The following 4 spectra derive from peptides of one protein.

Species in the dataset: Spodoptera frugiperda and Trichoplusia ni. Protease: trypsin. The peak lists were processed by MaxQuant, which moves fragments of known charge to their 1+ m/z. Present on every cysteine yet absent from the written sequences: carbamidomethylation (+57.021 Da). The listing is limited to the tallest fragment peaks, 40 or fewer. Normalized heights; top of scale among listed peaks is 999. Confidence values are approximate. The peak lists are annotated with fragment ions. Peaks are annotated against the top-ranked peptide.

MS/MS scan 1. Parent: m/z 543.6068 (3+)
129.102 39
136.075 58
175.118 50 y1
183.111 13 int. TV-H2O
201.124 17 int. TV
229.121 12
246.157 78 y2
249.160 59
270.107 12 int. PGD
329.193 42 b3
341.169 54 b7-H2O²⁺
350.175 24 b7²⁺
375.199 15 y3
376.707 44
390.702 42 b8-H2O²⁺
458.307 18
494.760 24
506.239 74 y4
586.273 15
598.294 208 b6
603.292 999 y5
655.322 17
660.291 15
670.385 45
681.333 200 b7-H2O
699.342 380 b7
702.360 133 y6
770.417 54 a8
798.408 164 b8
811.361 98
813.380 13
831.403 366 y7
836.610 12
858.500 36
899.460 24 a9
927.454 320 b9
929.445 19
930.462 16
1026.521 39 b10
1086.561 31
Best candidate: RATPGDTVEVPMEAR
Probability: 99%

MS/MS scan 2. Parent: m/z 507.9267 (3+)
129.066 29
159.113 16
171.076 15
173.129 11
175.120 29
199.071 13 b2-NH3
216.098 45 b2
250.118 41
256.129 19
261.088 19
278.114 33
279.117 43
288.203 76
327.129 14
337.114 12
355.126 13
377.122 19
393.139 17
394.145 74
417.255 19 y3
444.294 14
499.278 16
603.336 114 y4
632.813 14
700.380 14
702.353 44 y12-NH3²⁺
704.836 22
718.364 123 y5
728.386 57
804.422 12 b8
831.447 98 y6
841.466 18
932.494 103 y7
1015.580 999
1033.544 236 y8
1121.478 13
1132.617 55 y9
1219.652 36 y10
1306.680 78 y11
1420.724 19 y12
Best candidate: TNSSVTTLDWNRK
Probability: 99%

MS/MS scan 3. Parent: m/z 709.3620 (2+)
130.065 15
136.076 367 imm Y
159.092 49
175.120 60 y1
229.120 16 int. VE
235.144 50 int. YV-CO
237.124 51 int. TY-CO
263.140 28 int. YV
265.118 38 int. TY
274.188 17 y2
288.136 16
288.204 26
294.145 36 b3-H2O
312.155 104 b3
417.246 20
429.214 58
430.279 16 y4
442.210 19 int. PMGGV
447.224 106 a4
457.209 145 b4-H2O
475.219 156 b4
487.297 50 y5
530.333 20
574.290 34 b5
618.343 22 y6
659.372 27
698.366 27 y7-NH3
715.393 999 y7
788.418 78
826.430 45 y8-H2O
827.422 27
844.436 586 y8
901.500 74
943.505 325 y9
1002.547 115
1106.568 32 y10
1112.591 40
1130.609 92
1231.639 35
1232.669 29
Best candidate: [Gln->pyro-Glu]-QVTYVEPMGGVVR
Probability: 99%

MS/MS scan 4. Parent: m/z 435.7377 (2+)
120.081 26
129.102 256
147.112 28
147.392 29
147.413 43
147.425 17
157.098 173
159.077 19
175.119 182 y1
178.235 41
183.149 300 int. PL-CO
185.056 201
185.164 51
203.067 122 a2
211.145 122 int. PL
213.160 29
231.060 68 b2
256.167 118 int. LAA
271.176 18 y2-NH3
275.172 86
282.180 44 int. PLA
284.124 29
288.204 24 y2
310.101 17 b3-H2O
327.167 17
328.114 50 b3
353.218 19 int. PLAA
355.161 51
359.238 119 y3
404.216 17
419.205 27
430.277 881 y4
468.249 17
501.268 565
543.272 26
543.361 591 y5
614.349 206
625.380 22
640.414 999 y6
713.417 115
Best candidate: DDPLAALR
Probability: 99%

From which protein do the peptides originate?
WD repeat-containing protein 43 (LOC113505087, A0A7E5WTB8, Trichoplusia ni).

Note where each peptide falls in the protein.
TNSSVTTLDWNRK (105-117), QVTYVEPMGGVVR (406-418), RATPGDTVEVPMEAR (420-434), DDPLAALR (477-484).

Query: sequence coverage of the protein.
In residues: 49 of 632, or 8%.